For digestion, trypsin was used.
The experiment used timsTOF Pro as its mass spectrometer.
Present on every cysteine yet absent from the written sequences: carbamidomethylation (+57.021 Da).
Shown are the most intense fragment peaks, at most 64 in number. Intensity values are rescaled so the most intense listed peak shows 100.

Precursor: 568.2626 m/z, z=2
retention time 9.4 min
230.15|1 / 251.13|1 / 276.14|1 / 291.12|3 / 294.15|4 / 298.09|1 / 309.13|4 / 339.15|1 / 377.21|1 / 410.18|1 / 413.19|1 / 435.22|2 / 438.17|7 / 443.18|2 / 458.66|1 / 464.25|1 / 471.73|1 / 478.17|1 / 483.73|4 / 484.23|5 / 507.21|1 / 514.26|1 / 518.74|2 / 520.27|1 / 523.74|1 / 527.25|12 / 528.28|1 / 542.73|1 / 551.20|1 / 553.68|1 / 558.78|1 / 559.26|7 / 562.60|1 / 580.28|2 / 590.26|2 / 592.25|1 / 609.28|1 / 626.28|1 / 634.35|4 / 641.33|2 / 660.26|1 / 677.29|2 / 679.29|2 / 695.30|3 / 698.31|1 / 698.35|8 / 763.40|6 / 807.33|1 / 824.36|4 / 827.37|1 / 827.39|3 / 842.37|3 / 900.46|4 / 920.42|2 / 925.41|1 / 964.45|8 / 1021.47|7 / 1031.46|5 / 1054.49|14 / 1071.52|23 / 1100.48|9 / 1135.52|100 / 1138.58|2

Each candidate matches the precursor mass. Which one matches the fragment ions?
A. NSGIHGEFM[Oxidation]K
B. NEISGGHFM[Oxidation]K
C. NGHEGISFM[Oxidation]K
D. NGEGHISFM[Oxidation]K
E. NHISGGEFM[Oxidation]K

Which one? C, NGHEGISFM[Oxidation]K. Per candidate, the matched b and y ions number 4 for A, 4 for B, 10 for C, 6 for D and 4 for E.

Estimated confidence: 99%
Marked peaks:
m/z 294.15: y2
m/z 641.33: y5
m/z 698.35: y6
m/z 827.39: y7
m/z 964.45: y8
m/z 1021.47: y9
m/z 309.13: b3
m/z 438.17: b4
m/z 695.30: b7
m/z 842.37: b8
m/z 230.15: y2-64
m/z 276.14: y2-18
m/z 377.21: y3-64
m/z 634.35: y6-64
m/z 763.40: y7-64
m/z 900.46: y8-64
m/z 291.12: b3-18
m/z 677.29: b7-18
m/z 339.15: b7-18^2
m/z 824.36: b8-18
m/z 925.41: b9-64
m/z 410.18: a4
m/z 559.26: parent-18^2
m/z 1135.52: parent